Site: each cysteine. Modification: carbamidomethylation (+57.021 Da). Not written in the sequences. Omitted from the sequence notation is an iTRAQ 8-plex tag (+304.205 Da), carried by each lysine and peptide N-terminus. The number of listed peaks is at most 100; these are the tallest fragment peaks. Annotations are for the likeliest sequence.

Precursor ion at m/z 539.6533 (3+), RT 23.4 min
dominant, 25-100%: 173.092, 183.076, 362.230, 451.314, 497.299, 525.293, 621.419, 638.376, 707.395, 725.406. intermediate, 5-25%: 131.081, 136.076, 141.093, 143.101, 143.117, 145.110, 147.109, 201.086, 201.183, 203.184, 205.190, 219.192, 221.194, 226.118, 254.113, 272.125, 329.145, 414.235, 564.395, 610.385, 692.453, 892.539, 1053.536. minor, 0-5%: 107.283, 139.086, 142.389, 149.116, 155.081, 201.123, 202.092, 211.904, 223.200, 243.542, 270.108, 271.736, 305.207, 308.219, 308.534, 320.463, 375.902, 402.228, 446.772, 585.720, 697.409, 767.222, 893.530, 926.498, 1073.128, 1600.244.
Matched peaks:
136.076 imm(Y)
201.123 internal LS
305.207 intact tag
329.145 internal PSSG
362.230 b1
446.772 y6++
451.314 y1
497.299 a2
525.293 b2
564.395 y2
610.385 a3
621.419 y3
638.376 b3
697.409 a4
707.395 b4-H2O
725.406 b4
892.539 y6
1053.536 b8
First choice: GYLSPSSGLK (prob. 0.99)
PTMs: only the fixed ones
Chemical formula: C59[13C]14H121N17[15N]2O21
Neutral mass: 1615.938 Da
Residues the ladder does not order: P5-S7

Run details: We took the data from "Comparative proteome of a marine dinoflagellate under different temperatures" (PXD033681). The specimen is from Prorocentrum donghaiense. Sample details: material: cells; medium: K medium in filtered seawater (30 psu); itraq mix: 19, 22, 25 and 28 °C, two biological replicates each. Digestion protease: trypsin. The spectra come from Q Exactive, and fragmentation was by HCD.